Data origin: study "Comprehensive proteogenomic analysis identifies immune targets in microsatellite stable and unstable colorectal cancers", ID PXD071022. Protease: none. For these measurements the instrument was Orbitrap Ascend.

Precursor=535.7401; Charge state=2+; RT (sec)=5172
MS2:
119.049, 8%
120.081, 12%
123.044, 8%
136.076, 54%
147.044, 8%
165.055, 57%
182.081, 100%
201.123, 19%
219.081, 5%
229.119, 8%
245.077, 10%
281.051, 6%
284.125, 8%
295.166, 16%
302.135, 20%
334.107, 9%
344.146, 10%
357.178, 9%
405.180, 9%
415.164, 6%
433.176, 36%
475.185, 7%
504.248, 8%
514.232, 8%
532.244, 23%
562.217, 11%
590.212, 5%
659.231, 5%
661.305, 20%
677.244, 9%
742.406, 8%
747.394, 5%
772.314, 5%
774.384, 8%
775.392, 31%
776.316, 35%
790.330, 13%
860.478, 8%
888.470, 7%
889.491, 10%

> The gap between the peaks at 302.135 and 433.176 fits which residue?
The spacing comes out at 131.041. That corresponds to methionine (M), residue mass 131.040.

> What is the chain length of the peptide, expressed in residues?
The peptide is 9 residues long.

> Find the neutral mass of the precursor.
Subtract 1.00728 from the m/z and multiply the result by 2: 1069.466 Da.

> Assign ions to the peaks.
  182.081 y1
  295.166 y2
  302.135 b3
  433.176 b4
  532.244 b5
  776.316 b7
  284.125 b3-H2O
  415.164 b4-H2O
  514.232 b5-H2O
  405.180 a4
  504.248 a5
  201.123 internal-VE-CO
  229.119 internal-VE
  245.077 internal-ED
  334.107 internal-SDM
  344.146 internal-VED
  475.185 internal-DMVE
  136.076 imm Y

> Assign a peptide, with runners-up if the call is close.
VSDMVEDLY - firm

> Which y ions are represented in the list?
y1 and y2.

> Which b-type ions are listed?
b3, b4, b5 and b7.

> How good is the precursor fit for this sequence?
m/z (calc) = 535.7392; error = +1.7 ppm.

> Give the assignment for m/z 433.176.
What appears at m/z 433.176 is b4, namely the first 4 residues (VSDM), charge 1+.